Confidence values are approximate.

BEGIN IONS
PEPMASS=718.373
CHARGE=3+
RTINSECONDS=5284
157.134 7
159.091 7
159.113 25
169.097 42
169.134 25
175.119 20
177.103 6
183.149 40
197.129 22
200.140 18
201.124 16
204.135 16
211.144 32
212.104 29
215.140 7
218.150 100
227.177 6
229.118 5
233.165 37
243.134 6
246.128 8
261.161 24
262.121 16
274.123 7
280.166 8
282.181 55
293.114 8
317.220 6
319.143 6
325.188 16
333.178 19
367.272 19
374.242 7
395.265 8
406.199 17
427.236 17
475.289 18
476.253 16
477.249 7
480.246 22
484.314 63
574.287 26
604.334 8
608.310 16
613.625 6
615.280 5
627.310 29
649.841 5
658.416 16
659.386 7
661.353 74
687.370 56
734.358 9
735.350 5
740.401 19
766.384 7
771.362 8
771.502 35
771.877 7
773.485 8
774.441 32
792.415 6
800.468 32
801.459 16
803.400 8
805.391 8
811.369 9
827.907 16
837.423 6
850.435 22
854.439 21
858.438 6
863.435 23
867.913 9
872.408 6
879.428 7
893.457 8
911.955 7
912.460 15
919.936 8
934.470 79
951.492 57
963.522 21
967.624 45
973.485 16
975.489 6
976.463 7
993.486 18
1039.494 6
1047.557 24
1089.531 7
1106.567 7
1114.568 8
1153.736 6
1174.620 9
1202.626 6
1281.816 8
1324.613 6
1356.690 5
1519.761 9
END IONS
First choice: SVQNGFVFNILC(+57.02)IGETGLGK
Certainty: 99%
Also possible: n/a
Modified residues: carbamidomethylation on C12 | Calculated monoisotopic mass: 2152.0987 Da | Share of listed intensity explained: 23% | Bond coverage: 11 of 19 | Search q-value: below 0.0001 | From protein: Septin (A0A7M7Q455) | Protein's organism: Nasonia vitripennis
Labelled peaks:
159.113,y3(2+)
169.097,b2-H2O
204.135,y2
317.220,y3
319.143,int. NGF
374.242,y4
475.289,y5
604.334,y6
661.353,y7
774.441,y8
854.439,y16-NH3(2+)
879.428,b8
934.470,y9
975.489,y18-NH3(2+)
976.463,b9-NH3
993.486,b9
1047.557,y10
1089.531,b10-NH3
1106.567,b10
1202.626,b11-NH3

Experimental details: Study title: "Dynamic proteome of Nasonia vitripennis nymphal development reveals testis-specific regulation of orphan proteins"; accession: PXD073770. Organism: Nasonia vitripennis. Proteins were digested with trypsin. Instrument used: Q Exactive HF.